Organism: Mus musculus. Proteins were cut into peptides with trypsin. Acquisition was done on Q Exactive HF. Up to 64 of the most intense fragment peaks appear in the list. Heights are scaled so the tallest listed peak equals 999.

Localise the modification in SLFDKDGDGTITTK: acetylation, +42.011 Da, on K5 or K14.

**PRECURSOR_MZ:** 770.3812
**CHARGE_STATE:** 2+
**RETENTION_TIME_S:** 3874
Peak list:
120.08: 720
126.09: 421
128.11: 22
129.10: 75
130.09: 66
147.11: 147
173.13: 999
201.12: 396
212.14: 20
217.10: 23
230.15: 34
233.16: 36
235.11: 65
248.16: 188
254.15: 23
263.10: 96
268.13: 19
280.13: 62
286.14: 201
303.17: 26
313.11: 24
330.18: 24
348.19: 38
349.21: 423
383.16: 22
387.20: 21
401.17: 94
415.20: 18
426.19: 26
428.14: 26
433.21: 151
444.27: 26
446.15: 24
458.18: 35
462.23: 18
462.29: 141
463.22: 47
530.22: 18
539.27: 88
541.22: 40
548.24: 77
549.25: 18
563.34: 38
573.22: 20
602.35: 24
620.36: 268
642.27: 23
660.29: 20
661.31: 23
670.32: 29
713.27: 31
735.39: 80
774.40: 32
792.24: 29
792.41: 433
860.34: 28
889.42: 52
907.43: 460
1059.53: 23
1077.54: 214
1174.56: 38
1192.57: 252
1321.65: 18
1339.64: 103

The residue carrying it is K5: SLFDK[Acetyl]DGDGTITTK. A modification at K5 accounts for y3 at 349.21, y8 at 792.41 and y9 at 907.43, whereas one at K14 does not.

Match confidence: 0.99
Matched peaks: 120.08 is F immonium, 126.09 is K(ac)-NH3 immonium, 129.10 is y1-H2O, 130.09 is y1-NH3, 147.11 is y1, 173.13 is a2, 201.12 is b2, 230.15 is y2-H2O, 235.11 is internal-FD-CO, 248.16 is y2, 263.10 is internal-FD, 286.14 is internal-DK[Acetyl], 330.18 is b3-H2O, 348.19 is b3, 349.21 is y3, 401.17 is internal-DK[Acetyl]D, 433.21 is internal-FDK[Acetyl], 458.18 is internal-DK[Acetyl]DG, 462.29 is y4, 463.22 is b4, 539.27 is y10^2, 548.24 is internal-FDK[Acetyl]D, 563.34 is y5, 602.35 is y6-H2O, 620.36 is y6, 670.32 is y12^2, 735.39 is y7, 774.40 is y8-H2O, 792.41 is y8, 889.42 is y9-H2O, 907.43 is y9, 1059.53 is y10-H2O, 1077.54 is y10, 1174.56 is y11-H2O, 1192.57 is y11, 1339.64 is y12